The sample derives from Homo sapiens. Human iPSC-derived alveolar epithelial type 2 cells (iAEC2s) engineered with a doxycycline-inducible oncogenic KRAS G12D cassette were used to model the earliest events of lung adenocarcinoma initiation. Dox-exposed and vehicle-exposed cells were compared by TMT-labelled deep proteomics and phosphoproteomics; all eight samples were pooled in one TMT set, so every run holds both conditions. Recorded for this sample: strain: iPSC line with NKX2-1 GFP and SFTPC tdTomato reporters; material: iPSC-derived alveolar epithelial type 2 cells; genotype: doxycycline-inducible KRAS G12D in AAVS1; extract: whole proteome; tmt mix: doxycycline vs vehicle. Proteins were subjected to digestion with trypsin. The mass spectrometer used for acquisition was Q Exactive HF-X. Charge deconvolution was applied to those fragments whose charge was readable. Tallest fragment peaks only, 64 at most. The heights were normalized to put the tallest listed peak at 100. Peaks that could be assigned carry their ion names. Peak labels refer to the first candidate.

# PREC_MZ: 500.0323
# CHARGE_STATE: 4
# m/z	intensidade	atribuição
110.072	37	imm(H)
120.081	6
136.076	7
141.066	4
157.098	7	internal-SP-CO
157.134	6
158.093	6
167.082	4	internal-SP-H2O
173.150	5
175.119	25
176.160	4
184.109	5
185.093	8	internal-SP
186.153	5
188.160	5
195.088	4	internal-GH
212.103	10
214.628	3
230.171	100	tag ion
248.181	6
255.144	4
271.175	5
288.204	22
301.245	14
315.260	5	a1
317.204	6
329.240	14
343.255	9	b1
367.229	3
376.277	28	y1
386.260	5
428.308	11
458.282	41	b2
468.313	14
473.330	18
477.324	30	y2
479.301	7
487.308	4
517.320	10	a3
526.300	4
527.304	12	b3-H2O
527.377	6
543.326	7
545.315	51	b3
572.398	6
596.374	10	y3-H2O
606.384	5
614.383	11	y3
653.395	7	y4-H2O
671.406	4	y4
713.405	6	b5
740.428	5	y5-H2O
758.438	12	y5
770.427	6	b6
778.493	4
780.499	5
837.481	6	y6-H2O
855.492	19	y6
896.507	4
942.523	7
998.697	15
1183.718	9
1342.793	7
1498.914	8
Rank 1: (+229.16)-LDSPAGTALSPSGHTK(+229.16)
Probability correct: 99%
Calculated mass: 1996.0995 Da
Explained intensity: 59%
Bond coverage: 11 of 15
Organism: Homo sapiens
Residues whose order the peaks leave open: P4-A5, T7-S10